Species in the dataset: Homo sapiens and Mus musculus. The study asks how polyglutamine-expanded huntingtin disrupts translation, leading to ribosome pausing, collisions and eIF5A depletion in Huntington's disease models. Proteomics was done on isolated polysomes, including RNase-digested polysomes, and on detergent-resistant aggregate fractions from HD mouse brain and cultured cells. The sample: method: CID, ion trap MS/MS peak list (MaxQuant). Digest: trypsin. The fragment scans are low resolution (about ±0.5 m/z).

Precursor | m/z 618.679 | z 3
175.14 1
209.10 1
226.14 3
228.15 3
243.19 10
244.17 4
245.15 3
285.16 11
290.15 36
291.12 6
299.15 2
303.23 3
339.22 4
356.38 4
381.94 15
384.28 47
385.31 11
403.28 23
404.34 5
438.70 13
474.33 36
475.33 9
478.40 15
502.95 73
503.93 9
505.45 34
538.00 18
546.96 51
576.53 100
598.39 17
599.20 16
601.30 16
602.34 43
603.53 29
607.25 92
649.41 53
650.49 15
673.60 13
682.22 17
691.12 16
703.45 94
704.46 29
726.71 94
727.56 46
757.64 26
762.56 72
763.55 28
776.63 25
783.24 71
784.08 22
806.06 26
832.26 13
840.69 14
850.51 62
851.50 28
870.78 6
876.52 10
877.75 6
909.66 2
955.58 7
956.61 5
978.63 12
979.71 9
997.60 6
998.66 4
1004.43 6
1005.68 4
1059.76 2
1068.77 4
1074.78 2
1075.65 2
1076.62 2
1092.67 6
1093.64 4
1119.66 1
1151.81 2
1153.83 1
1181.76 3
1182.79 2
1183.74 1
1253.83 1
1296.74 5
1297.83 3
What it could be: {"(carb)-LKVPPAINQFTQALDR": "65%", "LK(carb)VPPAINQFTQALDR": "25%"}
Neutral mass: 1853.015 Da
Marked peaks for the leading candidate: 175.14 is y1; 285.16 is b2; 290.15 is y2; 356.38 is a3; 381.94 is b7²⁺; 384.28 is b3; 403.28 is y3; 404.34 is y3 M+1; 438.70 is b8²⁺; 474.33 is y4; 475.33 is y4 M+1; 502.95 is b9²⁺; 538.00 is y9-H2O²⁺; 546.96 is y9²⁺; 576.53 is b10²⁺; 602.34 is y5; 649.41 is b6; 650.49 is b6 M+1; 691.12 is b12²⁺; 703.45 is y6; 704.46 is y6 M+1; 726.71 is b13²⁺; 762.56 is b7; 763.55 is b7 M+1; 776.63 is y14-H2O²⁺; 783.24 is b14²⁺; 840.69 is b15²⁺ or y15-H2O²⁺; 850.51 is y7; 851.50 is y7 M+1; 876.52 is b8; 978.63 is y8; 979.71 is y8 M+1; 1075.65 is y9-NH3; 1076.62 is y9-NH3 M+1; 1092.67 is y9; 1093.64 is y9 M+1; 1151.81 is b10